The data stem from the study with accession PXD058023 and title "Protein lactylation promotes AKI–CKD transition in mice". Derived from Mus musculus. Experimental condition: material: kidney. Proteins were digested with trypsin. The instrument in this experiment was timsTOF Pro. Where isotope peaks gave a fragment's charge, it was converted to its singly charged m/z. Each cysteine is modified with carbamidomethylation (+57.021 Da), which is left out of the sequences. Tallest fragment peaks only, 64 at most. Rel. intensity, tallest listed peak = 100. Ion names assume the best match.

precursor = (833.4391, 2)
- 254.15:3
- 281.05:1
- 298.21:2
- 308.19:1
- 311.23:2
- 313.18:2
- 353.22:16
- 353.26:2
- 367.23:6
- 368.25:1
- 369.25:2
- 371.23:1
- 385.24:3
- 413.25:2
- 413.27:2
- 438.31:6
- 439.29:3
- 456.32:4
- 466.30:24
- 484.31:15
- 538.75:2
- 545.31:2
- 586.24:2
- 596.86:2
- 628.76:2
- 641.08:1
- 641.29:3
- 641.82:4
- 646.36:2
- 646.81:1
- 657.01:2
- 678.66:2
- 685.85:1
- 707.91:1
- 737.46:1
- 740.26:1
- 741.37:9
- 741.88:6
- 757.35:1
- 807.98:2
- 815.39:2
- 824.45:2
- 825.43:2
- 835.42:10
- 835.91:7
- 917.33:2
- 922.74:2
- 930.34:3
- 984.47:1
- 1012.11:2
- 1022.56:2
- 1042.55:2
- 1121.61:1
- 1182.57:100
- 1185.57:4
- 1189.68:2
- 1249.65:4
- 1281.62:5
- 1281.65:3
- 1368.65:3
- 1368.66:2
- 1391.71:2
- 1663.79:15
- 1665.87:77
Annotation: y9 = 1182.57; precursor = 1665.87; b5-H2O = 466.30; b5 = 484.31; y12^2 = 741.37; b4-H2O = 367.23; y5 = 641.29; y10 = 1281.65; b4 = 385.24; y11 = 1368.66; precursor-H2O^2 = 824.45; b3 = 298.21; b12-H2O^2 = 685.85; y7 = 984.47; internal ALSV = 371.23
Best hit: LALSVPTEK[hydroxyisobutyryl]FESMK (very low, 30%); else LALSVPTEKFESMK[hydroxyisobutyryl] (very low, 5%); else anything else (medium, 65%)